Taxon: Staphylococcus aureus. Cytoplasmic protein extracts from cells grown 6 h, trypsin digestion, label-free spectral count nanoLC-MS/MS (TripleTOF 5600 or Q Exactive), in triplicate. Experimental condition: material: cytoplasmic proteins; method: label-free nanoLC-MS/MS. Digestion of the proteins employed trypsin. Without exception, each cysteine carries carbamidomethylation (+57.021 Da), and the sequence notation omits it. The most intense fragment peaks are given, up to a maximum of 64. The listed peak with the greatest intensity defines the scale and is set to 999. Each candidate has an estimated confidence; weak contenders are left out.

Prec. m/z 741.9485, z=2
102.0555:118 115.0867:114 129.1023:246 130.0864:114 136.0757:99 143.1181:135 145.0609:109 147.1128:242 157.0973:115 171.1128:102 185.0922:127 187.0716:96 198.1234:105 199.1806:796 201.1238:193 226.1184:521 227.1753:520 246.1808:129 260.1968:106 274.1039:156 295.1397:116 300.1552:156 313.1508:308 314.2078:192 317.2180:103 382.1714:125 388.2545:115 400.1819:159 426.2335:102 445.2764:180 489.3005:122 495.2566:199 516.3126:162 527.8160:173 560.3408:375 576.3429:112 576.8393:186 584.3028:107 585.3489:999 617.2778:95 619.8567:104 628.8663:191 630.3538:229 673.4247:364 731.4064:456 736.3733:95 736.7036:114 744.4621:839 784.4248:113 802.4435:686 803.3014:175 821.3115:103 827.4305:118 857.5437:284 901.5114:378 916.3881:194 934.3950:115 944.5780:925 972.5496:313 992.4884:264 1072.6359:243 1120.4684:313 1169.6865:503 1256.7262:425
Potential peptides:
1) LISPQSIAIATAAVK | 0.99
Formula: C67H119N17O20
Calculated monoisotopic mass: 1481.8817 Da
Precursor error: +0.5 ppm
Bond coverage: 13 of 14
Precursor neutral mass: 1481.882 Da
Residues whose order the peaks leave open: none
Labelled peaks:
ion	m/z
y1 +K	147.1128
y2 +V	246.1808
y3 +A	317.2180
y4 +A	388.2545
y5 +T	489.3005
y6 +A	560.3408
y7 +I	673.4247
y8 +A	744.4621
y9 +I	857.5437
y10 +S	944.5780
y11 +Q	1072.6359
y12 +P	1169.6865
y12^2+	585.3489
y13 +S	1256.7262
y13^2+	628.8663
b2 +LI	227.1753
b3 +S	314.2078
y1-H2O	129.1023
y1-NH3	130.0864
y11-H2O^2+	527.8160
y12-H2O^2+	576.3429
y12-NH3^2+	576.8393
y13-H2O^2+	619.8567
a2	199.1806
int. AV-CO	143.1181
int. SP-CO	157.0973
int. AV	171.1128
int. SP	185.0922
int. PQ-CO	198.1234
int. IS	201.1238
int. PQ	226.1184
int. SPQ-H2O	295.1397
int. SPQ	313.1508
int. SPQS	400.1819
int. ISPQ	426.2335